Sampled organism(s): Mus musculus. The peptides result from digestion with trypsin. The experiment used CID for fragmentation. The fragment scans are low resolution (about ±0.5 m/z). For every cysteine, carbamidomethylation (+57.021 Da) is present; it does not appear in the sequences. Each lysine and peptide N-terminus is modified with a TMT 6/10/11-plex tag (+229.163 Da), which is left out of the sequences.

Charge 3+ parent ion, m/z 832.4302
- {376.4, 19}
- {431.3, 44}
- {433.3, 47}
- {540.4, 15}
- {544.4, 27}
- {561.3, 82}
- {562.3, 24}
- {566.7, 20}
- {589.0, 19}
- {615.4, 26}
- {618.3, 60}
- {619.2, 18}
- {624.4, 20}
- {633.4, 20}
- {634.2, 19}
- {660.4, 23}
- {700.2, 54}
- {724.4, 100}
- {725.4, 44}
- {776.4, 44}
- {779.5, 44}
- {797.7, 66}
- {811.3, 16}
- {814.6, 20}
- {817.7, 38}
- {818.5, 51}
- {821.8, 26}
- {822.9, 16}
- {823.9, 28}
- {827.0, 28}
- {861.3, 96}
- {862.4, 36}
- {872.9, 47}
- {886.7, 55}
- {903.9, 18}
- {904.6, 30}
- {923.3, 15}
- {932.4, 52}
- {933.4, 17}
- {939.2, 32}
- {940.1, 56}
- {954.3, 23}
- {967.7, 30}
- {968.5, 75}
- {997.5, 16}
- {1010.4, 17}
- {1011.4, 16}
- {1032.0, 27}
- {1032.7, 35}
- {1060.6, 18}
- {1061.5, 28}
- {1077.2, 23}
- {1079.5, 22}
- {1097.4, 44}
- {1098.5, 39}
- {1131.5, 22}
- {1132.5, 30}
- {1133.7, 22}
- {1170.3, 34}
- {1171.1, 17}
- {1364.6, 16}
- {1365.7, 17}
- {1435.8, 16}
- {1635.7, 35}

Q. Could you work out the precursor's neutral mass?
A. Mass (neutral) 2494.269 Da, computed as (m/z − 1.00728) × 3.

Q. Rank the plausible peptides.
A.
1. LCDASFSSPAVAQAHYQGK 0.99

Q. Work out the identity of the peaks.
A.
376.4 → y1
433.3 → y2
561.3 → y3
724.4 → y4
861.3 → y5
431.3 → y5^2
932.4 → y6
1131.5 → y8
700.2 → y11^2
903.9 → y15^2
939.2 → y16^2
997.5 → y17^2
1077.2 → y18^2
618.3 → b3
776.4 → b5
923.3 → b6
1010.4 → b7
1097.4 → b8
633.4 → b10^2
1364.6 → b11
1435.8 → b12
817.7 → b14^2
886.7 → b15^2
967.7 → b16^2
1032.0 → b17^2
544.4 → y3-17
1079.5 → b8-18
589.0 → b9-18^2
624.4 → b10-18^2
1060.6 → y7 or b18^2
562.3 → y3 13C
619.2 → b3 13C
725.4 → y4 13C
862.4 → y5 13C
933.4 → y6 13C
1098.5 → b8 13C
1365.7 → b11 13C

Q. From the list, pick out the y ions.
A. y1, y2, y3, y4, y5, y6, y8, y11, y15, y16, y17 and y18.

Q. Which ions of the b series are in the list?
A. b3, b5, b6, b7, b8, b10, b11, b12, b14, b15, b16 and b17.